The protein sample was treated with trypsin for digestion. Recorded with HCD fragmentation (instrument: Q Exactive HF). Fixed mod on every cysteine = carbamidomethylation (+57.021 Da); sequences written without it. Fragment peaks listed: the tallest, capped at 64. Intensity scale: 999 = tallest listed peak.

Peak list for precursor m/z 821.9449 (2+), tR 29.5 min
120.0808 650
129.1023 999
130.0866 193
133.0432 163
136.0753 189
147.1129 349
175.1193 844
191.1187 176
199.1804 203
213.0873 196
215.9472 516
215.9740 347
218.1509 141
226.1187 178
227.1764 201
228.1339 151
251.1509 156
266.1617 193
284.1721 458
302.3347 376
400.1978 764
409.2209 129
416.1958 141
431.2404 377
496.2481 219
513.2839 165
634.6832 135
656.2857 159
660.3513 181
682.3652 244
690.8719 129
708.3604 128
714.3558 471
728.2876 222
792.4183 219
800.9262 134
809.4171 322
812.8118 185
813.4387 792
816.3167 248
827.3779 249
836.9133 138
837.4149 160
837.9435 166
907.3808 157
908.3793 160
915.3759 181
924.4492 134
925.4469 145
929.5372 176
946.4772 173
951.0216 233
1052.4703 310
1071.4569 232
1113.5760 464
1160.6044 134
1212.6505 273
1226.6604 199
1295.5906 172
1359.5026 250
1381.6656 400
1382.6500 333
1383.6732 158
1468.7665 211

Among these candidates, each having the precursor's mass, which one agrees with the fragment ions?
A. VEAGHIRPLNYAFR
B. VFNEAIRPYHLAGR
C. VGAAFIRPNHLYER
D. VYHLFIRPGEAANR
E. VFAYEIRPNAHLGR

The answer is D.

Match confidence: 0.99
Peak assignments:
- 120.08: Imm-F
- 136.08: Imm-Y
- 175.12: y1
- 400.20: b3
- 431.24: y4
- 513.28: b4
- 660.35: b5
- 682.37: y12-NH3^2+
- 690.87: y12^2+
- 714.36: y7
- 813.44: precursor-NH3^2+
- 929.54: b7
- 1113.58: y10-NH3
- 1212.65: b10
- 1226.66: y11-NH3
- 1468.77: b13